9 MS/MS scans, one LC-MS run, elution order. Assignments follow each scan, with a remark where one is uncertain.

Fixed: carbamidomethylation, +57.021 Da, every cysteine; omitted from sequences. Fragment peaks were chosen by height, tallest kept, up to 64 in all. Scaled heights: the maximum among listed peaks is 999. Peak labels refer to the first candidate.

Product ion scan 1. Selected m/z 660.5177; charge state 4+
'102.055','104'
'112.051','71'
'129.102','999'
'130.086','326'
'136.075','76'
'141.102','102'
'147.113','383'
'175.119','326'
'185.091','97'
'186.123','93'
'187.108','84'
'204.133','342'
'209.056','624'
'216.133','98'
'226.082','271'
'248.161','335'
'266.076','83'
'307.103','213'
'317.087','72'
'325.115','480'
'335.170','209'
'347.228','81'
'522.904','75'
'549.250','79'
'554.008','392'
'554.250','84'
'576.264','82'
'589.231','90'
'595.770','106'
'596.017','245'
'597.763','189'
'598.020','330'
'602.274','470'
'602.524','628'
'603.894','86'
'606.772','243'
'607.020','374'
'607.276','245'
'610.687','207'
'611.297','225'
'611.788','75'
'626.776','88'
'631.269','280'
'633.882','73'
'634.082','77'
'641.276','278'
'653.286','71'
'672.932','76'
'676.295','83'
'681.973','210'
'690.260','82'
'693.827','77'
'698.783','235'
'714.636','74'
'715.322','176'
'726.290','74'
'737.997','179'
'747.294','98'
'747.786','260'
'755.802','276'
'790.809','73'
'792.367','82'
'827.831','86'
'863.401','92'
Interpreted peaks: 147.113 y1, 248.161 y2, 347.228 y3, 792.367 y7, 863.401 y8, 693.827 y12^2, 714.636 y18^3, 129.102 y1-H2O, 130.086 y1-NH3, 102.055 a1
ID: ETS(ph)VS(ph)KEDTDHEEKASNEDVTK at M+1 (very low, 30%); alternatively ET(ph)SVS(ph)KEDTDHEEKASNEDVTK at M+1 (very low, 20%); alternatively ET(ph)S(ph)VSKEDTDHEEKASNEDVTK at M+1 (very low, 15%); alternatively ETS(ph)VSKEDT(ph)DHEEKASNEDVTK at M+1 (very low, 10%)
The fragments leave the site open.

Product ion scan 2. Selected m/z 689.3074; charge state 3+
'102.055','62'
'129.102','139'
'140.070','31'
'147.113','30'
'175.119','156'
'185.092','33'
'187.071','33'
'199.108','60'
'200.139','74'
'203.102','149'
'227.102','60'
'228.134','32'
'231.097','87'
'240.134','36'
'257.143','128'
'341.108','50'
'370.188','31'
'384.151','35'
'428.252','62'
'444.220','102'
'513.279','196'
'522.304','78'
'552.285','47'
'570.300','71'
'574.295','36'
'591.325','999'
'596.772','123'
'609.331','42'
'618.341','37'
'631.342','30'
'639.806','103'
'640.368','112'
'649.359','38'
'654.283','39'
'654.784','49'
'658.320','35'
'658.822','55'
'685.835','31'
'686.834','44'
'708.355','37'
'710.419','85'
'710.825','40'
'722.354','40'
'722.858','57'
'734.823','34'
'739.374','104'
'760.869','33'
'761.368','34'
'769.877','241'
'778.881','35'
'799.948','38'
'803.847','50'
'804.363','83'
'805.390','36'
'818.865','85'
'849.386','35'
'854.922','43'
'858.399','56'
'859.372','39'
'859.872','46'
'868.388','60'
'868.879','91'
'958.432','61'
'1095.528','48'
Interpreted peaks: 175.119 y1, 444.220 y4, 734.823 y13^2, 818.865 y15^2, 654.283 b8, 859.872 b17^2, 685.835 y13-H3PO4^2, 769.877 y15-H3PO4^2, 805.390 y16-H3PO4^2, 341.108 b4-NH3
ID: AGNDAPAGCLSQAART(ph)PGDR at M+1 (moderate, 70%); alternatively AGNDAPAGCLS(ph)QAARTPGDR at M+1 (very low, 20%)
The fragments leave the site open.
Source protein: Tumor necrosis factor alpha-induced protein 3 (TNFAIP3, P21580)

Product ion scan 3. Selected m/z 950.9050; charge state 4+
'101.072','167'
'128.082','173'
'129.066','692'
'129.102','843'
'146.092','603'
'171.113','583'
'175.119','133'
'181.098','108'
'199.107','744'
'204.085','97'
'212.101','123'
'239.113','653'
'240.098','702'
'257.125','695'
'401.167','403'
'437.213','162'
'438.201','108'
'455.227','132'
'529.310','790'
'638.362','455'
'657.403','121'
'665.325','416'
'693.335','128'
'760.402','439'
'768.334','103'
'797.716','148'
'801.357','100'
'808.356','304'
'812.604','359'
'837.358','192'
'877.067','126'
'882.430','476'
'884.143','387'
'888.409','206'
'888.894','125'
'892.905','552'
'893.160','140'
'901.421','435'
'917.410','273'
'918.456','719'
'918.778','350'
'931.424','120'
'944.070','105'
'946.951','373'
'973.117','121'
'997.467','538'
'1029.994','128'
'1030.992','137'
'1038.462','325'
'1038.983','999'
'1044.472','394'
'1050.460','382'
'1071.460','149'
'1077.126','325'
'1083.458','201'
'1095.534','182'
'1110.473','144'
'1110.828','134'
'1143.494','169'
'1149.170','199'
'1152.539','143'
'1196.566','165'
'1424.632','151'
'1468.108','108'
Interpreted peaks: 175.119 y1, 529.310 y5, 657.403 y6, 638.362 y11^2, 760.402 y13^2, 882.430 y15^2, 946.951 y16^2, 997.467 y17^2, 665.325 y17^3, 801.357 y20^3, 1083.458 y28^3, 257.125 b2, 455.227 b4, 1038.983 y18-H3PO4^2, 1095.534 y19-H3PO4^2, 1424.632 y25-NH3^2, 239.113 b2-H2O, 240.098 b2-NH3, 437.213 b4-H2O, 438.201 b4-NH3, 837.358 b8-H3PO4, 101.072 a1, 171.113 int PT-CO, 181.098 int PT-H2O, 199.107 int PT
ID: QQPTPTS(ph)DSSSDSNLT(ph)TEEDEDRPEVHKPISGR at M+1 (very low, 5%); alternatively QQPTPTSDSSSDS(ph)NLT(ph)TEEDEDRPEVHKPISGR at M+1 (very low, 5%); alternatively QQPTPTSDSSS(ph)DSNLT(ph)TEEDEDRPEVHKPISGR at M+1 (very low, 5%); alternatively QQPTPTSDSS(ph)SDSNLT(ph)TEEDEDRPEVHKPISGR at M+1 (very low, 5%)
The fragments leave the site open.

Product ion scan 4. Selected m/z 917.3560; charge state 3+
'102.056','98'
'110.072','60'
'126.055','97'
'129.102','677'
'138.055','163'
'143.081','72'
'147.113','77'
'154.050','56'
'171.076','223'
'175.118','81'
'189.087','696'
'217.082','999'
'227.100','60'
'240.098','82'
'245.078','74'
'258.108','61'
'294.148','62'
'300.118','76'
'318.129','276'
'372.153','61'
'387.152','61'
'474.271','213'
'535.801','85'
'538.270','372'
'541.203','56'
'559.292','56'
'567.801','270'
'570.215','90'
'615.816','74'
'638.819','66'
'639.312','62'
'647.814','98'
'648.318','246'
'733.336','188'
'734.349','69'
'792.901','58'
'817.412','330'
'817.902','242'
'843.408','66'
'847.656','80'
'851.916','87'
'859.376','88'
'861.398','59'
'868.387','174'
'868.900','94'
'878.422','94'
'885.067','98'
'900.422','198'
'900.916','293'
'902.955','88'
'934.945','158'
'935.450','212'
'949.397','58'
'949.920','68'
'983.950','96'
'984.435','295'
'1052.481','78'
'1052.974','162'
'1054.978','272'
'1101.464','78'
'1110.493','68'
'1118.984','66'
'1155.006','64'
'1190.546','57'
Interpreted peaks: 147.113 y1, 294.148 y2, 538.270 y4, 567.801 y9^2, 647.814 y10^2, 817.412 y13^2, 900.916 y14^2, 217.082 b2, 318.129 b3, 129.102 y1-H2O, 474.271 y4-CH4SO, 535.801 y9-CH4SO^2, 559.292 y9-NH3^2, 615.816 y10-CH4SO^2, 638.819 y10-H2O^2, 639.312 y10-NH3^2, 851.916 y14-H3PO4^2, 983.950 y16-H3PO4^2, 300.118 b3-H2O, 387.152 b4-H2O, 189.087 a2, 227.100 int PE, 102.056 Imm-E
ID: SETSS(ph)NPS(ph)S(ph)PEICPNKEKPFM(ox)K (low, 40%); alternatively SETS(ph)SNPS(ph)S(ph)PEICPNKEKPFM(ox)K (low, 40%)
The fragments leave the site open.

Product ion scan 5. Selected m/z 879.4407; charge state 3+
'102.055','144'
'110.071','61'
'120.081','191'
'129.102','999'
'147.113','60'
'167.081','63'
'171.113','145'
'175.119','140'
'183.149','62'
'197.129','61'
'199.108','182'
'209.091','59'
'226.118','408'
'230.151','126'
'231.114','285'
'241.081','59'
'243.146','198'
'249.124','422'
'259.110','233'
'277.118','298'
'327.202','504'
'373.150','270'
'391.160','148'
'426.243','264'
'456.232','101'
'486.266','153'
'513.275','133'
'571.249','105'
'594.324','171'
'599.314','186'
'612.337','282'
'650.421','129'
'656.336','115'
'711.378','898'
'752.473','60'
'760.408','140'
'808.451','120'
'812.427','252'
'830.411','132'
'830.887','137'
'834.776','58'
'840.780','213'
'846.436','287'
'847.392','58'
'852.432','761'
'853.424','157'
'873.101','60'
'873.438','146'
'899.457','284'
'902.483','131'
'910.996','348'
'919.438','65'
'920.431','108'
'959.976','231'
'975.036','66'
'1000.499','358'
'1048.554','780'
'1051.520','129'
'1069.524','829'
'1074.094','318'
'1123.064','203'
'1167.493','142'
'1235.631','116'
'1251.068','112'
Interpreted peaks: 175.119 y1, 426.243 y4, 513.275 y5, 711.378 y7, 812.427 y8, 899.457 y9, 1000.499 y10, 1167.493 y11, 959.976 y18^2, 1123.064 y21^2, 277.118 b2, 391.160 b3, 1069.524 y11-H3PO4, 599.314 y12-H3PO4^2, 656.336 y13-H3PO4^2, 910.996 y18-H3PO4^2, 975.036 y19-H3PO4^2, 1074.094 y21-H3PO4^2, 259.110 b2-H2O, 373.150 b3-H2O, 571.249 b5-H2O, 102.055 a1, 249.124 a2, 846.436 p-H3PO4^3, 873.101 p-H2O^3, 873.438 p-NH3^3, 171.113 int PT-CO, 199.108 int PT, 230.151 int TK, 243.146 int NK, 327.202 int PTK, 650.421 int PTKPLL, 120.081 Imm-F
ID: EFNPTKPLLSVNKS(ph)TSTPTSPGPR at M+1 (high, 90%); alternatively EFNPTKPLLSVNKST(ph)STPTSPGPR at M+1 (very low, 5%)
The fragments leave the site open.
Matched intensity: 58%
Backbone bonds with an ion: 11 of 23
Source protein: Ataxin-2-like protein (ATXN2L, Q8WWM7)

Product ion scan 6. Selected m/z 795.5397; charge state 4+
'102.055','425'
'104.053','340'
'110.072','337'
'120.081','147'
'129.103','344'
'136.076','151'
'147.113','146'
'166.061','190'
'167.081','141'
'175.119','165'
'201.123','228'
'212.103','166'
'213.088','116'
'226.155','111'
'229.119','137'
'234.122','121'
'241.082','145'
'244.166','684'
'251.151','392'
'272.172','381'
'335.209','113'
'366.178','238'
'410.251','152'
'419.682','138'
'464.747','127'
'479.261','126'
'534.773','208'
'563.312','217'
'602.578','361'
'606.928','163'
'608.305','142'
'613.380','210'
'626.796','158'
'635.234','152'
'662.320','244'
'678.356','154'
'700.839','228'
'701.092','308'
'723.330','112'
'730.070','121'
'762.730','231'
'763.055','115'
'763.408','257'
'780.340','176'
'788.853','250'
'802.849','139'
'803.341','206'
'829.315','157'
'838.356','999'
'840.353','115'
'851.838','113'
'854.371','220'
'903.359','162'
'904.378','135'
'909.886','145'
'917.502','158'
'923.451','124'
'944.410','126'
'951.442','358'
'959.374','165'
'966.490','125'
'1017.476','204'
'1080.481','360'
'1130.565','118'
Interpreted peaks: 147.113 y1, 244.166 y2, 613.380 y6, 464.747 y9^2, 251.151 b2, 366.178 b3, 479.261 b4, 608.305 b5, 723.330 b6, 838.356 b7, 419.682 b7^2, 951.442 b8, 1080.481 b9, 129.103 y1-H2O, 226.155 y2-H2O, 534.773 y11-H3PO4^2, 923.451 a8, 410.251 int GRVP, 102.055 Imm-E, 104.053 Imm-M, 110.072 Imm-H
ID: IHDLEDDLEMS(ph)S(ph)DAS(ph)DAS(ph)GEEGGRVPK (high, 95%)
Matched intensity: 44%
Backbone bonds with an ion: 12 of 26
Source protein: General transcription factor IIF subunit 1 (GTF2F1, P35269)

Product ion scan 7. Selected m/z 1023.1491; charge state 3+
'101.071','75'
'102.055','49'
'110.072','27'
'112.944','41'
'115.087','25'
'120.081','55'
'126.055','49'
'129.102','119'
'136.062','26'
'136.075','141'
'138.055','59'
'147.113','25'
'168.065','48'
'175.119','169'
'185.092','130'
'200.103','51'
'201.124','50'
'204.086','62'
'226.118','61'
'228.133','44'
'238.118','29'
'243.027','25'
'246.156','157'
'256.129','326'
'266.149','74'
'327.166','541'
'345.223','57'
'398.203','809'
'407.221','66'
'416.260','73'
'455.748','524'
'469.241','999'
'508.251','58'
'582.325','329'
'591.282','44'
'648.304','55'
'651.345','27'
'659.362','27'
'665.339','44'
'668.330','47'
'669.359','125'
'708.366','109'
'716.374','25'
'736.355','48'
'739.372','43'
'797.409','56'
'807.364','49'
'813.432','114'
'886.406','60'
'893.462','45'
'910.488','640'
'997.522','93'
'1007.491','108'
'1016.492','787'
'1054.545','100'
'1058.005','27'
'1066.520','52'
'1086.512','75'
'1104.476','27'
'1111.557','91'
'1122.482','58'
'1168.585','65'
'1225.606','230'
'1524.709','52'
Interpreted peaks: none made
ID: not identified

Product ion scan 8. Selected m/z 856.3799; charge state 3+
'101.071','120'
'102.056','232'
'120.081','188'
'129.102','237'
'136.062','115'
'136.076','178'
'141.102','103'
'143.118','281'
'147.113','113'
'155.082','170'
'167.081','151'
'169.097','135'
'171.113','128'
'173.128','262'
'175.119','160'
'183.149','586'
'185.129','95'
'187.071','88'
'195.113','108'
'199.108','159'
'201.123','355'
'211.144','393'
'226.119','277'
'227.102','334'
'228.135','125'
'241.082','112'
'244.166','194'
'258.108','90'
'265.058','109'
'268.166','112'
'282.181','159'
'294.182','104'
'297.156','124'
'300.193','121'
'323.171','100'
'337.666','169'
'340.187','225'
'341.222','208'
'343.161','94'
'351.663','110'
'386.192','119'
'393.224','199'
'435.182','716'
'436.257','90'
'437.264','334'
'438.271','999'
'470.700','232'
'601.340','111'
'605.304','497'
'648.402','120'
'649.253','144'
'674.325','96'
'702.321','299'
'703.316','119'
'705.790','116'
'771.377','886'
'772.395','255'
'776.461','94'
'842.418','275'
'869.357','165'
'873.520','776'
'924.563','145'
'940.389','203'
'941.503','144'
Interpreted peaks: 175.119 y1, 393.224 y3, 605.304 y5, 869.357 y7, 435.182 y7^2, 940.389 y8, 470.700 y8^2, 201.123 b2, 300.193 b3, 674.325 y6-H3PO4, 337.666 y6-H3PO4^2, 771.377 y7-H3PO4, 386.192 y7-H3PO4^2, 842.418 y8-H3PO4, 282.181 b3-H2O, 173.128 a2, 268.166 int VAP, 343.161 int VQD, 101.071 Imm-Q, 120.081 Imm-F
ID: SLVQDS(ph)LSTNSSDLVAPS(ph)PDAFR at M+1 (very low, 30%); alternatively SLVQDSLS(ph)TNSSDLVAPS(ph)PDAFR at M+1 (very low, 20%); alternatively SLVQDSLSTNSS(ph)DLVAPS(ph)PDAFR at M+1 (very low, 20%); alternatively SLVQDSLSTNS(ph)SDLVAPS(ph)PDAFR at M+1 (very low, 15%)
The fragments leave the site open.

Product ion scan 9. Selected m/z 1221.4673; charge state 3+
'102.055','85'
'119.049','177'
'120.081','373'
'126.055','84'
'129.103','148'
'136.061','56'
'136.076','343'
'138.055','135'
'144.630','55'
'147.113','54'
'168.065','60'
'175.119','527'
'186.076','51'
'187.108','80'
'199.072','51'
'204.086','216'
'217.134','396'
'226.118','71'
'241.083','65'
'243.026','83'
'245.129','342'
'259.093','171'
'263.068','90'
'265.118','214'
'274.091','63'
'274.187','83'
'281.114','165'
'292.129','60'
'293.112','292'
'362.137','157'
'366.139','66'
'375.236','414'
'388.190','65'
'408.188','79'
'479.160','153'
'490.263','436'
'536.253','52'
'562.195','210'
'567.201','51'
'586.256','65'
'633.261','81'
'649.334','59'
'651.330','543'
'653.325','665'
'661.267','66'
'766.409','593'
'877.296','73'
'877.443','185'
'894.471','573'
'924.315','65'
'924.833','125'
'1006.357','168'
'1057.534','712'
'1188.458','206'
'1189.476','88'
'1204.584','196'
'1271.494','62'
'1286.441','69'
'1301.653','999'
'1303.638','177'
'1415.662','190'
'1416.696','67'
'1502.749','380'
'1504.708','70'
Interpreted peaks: 175.119 y1, 274.187 y2, 375.236 y3, 490.263 y4, 653.325 y5, 766.409 y6, 894.471 y7, 1057.534 y8, 1204.584 y9, 1301.653 y10, 651.330 y10^2, 1502.749 y12, 293.112 b2, 877.443 y7-NH3, 1006.357 b9-H3PO4, 1286.441 b11-H3PO4, 265.118 a2, 187.108 int VS, 217.134 int PF-CO, 241.083 int EE-H2O, 245.129 int PF, 259.093 int EE, 263.068 int M(ox)D, 292.129 int YQ, 362.137 int M(ox)DV, 536.253 int PFYQ, 649.334 int PFYQL, 102.055 Imm-E, 120.081 Imm-F, 136.076 Imm-Y
ID: YEEGES(ph)EAES(ph)ITS(ph)FM(ox)DVSNPFYQLYDTVR (low, 55%); alternatively YEEGES(ph)EAES(ph)IT(ph)SFM(ox)DVSNPFYQLYDTVR (very low, 20%); alternatively YEEGES(ph)EAESIT(ph)S(ph)FM(ox)DVSNPFYQLYDTVR (very low, 15%)
The fragments leave the site open.
Source protein: Protein polybromo-1 (PBRM1, Q86U86)

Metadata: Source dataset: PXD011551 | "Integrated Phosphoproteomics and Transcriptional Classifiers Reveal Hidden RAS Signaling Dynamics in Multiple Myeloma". The analysed material came from Homo sapiens. Sample conditions: health: multiple myeloma; strain: AMO-1; extract: phosphopeptide enrichment (Fe3+-IMAC). Cleaved with trypsin. For these measurements the instrument was Q Exactive Plus and fragmentation was done by HCD.